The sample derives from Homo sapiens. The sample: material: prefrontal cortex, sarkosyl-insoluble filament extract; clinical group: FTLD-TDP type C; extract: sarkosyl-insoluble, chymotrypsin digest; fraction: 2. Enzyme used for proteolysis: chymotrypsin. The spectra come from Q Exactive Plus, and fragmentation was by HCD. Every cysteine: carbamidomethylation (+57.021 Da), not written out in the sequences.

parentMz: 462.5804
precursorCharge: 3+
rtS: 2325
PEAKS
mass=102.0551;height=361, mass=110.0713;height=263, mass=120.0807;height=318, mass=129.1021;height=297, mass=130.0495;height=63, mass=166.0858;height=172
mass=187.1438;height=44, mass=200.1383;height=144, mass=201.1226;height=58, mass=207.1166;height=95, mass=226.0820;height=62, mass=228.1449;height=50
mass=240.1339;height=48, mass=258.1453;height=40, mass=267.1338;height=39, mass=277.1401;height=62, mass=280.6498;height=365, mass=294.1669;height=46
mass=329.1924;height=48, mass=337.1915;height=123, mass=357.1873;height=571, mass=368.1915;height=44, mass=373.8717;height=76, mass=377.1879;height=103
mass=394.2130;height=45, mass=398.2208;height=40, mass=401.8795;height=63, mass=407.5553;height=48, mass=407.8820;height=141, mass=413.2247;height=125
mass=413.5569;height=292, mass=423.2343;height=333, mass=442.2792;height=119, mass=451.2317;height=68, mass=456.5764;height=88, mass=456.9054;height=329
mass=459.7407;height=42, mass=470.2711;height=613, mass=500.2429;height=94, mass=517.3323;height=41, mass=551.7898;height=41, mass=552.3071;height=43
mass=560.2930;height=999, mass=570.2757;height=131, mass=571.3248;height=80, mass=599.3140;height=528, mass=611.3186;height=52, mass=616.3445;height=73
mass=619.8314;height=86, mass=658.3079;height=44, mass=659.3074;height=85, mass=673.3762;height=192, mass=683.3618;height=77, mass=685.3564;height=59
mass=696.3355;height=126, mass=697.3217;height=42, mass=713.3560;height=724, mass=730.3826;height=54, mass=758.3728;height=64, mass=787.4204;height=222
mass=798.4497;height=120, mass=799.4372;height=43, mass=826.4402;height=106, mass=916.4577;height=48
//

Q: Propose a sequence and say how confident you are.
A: RAEIENLHRTF 0.99

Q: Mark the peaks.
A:
560.2930  y4
713.3560  b6
470.2711  b4
357.1873  b3
599.3140  b5
280.6498  y4^2
102.0551  imm E
423.2343  y3
456.9054  parent-17^3
120.0807  imm F
110.0713  imm H
787.4204  y6
673.3762  y5
166.0858  y1
696.3355  b6-17
337.1915  y5^2
798.4497  a7
442.2792  a4
826.4402  b7
456.5764  parent-18^3
685.3564  a6
228.1449  b2
329.1924  a3
916.4577  y7
294.1669  HR internal
394.2130  y6^2
551.7898  b9-17^2
267.1338  y2